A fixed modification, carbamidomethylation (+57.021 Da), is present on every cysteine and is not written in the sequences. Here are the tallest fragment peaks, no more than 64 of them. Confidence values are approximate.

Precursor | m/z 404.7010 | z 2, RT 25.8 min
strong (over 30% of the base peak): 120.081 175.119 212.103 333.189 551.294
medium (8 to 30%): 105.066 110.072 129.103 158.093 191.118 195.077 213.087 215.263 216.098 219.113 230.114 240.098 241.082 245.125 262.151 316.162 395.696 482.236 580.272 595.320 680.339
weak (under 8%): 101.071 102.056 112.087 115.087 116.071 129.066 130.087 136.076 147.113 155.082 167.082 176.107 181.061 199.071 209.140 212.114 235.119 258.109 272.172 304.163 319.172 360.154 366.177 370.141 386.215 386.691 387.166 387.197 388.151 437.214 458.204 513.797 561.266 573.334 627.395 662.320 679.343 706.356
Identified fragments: 175.119 (y1 +R), 262.151 (y2 +S), 333.189 (y3 +A), 551.294 (y5 +FA), 680.339 (y6 +E), 258.109 (b2 +QE), 158.093 (y1-NH3), 245.125 (y2-NH3), 316.162 (y3-NH3), 386.215 (y4-H2O), 387.197 (y4-NH3), 662.320 (y6-H2O), 240.098 (b2-H2O), 241.082 (b2-NH3), 387.166 (b3-H2O), 388.151 (b3-NH3), 458.204 (b4-H2O), 101.071 (a1), 230.114 (a2), 395.696 (parent-H2O++), 191.118 (int. FA-CO), 219.113 (int. FA), 102.056 (imm(E)), 112.087 (imm(R-NH3)), 120.081 (imm(F))
Candidate: QEFAASR
Assignment confidence: confident
Not ruled out: n/a
PTMs: none
Bond coverage: 5 of 6
Observed mass: 807.387 Da
Order not shown by the fragments: F3-A4

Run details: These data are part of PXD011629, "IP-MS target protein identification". Sample details: material: SDS-PAGE gel band of immunoprecipitate; treatment: immunoprecipitation with monoclonal antibody; extract: antibody pull-down, in-gel digest. The protease here was trypsin. The experiment used HCD for fragmentation.